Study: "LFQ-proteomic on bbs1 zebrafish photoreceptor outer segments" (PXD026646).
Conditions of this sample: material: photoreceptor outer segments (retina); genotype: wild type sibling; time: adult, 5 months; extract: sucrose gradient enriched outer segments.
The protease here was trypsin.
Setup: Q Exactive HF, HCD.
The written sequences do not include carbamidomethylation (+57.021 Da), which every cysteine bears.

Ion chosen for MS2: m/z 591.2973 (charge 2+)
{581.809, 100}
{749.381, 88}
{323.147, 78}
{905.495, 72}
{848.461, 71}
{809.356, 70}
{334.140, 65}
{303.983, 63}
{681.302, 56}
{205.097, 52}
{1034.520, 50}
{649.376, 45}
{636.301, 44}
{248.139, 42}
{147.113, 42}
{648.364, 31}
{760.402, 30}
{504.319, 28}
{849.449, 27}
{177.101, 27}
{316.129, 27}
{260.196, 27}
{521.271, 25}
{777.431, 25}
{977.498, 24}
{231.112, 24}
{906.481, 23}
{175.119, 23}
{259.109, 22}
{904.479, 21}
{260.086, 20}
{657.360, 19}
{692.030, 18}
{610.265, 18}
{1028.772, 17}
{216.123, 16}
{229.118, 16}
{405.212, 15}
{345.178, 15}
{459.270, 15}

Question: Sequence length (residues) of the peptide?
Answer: It contains 10 residues.

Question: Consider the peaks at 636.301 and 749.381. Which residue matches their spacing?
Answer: The peaks are 113.080 apart, matching leucine or isoleucine (L/I) with residue mass 113.084.

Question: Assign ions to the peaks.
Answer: y1 147.113; y2 260.196; y4 521.271; y5 636.301; y6 749.381; y7 848.461; y8 977.498; y9 1034.520; b2 205.097; b3 334.140; b3-H2O 316.129; a2 177.101

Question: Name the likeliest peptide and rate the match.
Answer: FGEVLDCTIK (0.99)

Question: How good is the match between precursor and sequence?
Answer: m/z (calc) = 591.2972; error = +0.2 ppm.

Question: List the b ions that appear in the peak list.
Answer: b2 and b3.

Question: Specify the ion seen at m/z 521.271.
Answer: m/z 521.271 is due to y4, that is, the last 4 residues (CTIK), charge 1+.

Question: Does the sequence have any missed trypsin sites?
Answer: Zero missed sites.